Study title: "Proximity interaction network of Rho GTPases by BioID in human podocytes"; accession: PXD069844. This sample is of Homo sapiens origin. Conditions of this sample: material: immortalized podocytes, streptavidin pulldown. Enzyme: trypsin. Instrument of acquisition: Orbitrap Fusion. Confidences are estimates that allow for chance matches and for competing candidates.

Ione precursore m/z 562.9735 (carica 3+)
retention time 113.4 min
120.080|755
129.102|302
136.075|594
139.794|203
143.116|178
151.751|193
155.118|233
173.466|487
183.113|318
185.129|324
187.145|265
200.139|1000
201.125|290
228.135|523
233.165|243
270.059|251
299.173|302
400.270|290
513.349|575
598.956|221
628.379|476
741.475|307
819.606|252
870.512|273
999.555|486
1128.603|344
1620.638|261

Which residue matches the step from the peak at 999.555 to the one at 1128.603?
The observed gap, 129.048, agrees with the residue mass of glutamate (E), 129.043.

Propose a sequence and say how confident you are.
{"NLALFEEELDIRPK": "99%"}

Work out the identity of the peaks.
120.080 immonium F, 129.102 y1-H2O, 185.129 internal-LA, 200.139 a2, 228.135 b2, 299.173 b3, 400.270 y3, 513.349 y4, 628.379 y5, 741.475 y6, 870.512 y7, 999.555 y8, 1128.603 y9

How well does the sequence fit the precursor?
We calculate m/z 562.9736, so the error is -0.1 ppm.